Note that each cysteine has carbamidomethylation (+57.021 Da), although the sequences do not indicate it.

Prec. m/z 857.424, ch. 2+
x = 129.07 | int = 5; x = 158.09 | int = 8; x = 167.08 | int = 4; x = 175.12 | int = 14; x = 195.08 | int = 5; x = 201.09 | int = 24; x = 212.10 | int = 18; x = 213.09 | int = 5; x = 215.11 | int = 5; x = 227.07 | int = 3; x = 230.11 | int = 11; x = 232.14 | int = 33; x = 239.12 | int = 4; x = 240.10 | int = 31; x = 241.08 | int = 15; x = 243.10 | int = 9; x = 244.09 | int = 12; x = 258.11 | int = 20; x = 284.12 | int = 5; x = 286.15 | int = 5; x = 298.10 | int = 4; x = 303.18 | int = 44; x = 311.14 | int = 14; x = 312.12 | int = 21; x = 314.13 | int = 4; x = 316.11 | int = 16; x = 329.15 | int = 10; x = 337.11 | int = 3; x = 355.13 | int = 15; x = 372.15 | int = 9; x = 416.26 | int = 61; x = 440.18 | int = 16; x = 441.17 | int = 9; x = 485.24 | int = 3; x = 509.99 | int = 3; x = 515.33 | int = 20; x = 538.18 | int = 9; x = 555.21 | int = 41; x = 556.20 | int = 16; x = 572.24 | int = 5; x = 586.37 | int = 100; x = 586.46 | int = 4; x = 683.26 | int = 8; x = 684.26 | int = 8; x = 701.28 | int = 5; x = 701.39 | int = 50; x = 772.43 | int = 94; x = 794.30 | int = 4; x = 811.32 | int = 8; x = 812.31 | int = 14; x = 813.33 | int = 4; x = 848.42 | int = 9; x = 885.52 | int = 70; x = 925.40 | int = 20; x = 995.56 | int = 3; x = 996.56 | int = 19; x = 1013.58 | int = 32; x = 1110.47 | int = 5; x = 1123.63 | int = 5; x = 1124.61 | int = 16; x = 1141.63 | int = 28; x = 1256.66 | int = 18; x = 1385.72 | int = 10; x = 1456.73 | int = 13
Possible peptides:
- QEAEN[Deamidated]QQLADAVLAGR, confident
Modifications: deamidation on N5
Formula: C70H116N22O28
Matched intensity: 87%
Cleavages seen: 14 of 15
Protein: Polyamine-modulated factor 1 (PMF1, Q6P1K2)
Protein positions: 155-170
Taxon: Homo sapiens
Residues the ladder does not order: Q1-E2
Marked peaks: 129.07 (AG internal); 158.09 (y1-NH3); 175.12 (y1); 201.09 (EA internal); 215.11 (y2-NH3); 230.11 (a2); 232.14 (y2); 240.10 (b2-H2O); 241.08 (b2-NH3); 244.09 (N[Deamidated]Q internal); 258.11 (b2); 286.15 (y3-NH3); 298.10 (AEN[Deamidated]-H2O internal); 303.18 (y3); 311.14 (b3-H2O); 312.12 (b3-NH3); 316.11 (AEN[Deamidated] internal); 329.15 (b3); 372.15 (N[Deamidated]QQ internal); 416.26 (y4); 440.18 (b4-H2O); 441.17 (b4-NH3); 485.24 (N[Deamidated]QQL internal); 515.33 (y5); 555.21 (b5-H2O); 556.20 (b5-NH3); 586.37 (y6); 683.26 (b6-H2O); 701.28 (b6); 701.39 (y7); 772.43 (y8); 811.32 (b7-H2O); 812.31 (b7-NH3); 848.42 (prec-H2O^2); 885.52 (y9); 925.40 (b8-NH3); 995.56 (y10-H2O); 1013.58 (y10); 1110.47 (b10-H2O); 1123.63 (y11-H2O); 1124.61 (y11-NH3); 1141.63 (y11); 1256.66 (y12); 1456.73 (y14)

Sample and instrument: In terms of species, the sample is from Homo sapiens. enzyme=trypsin. Fragmentation type: HCD.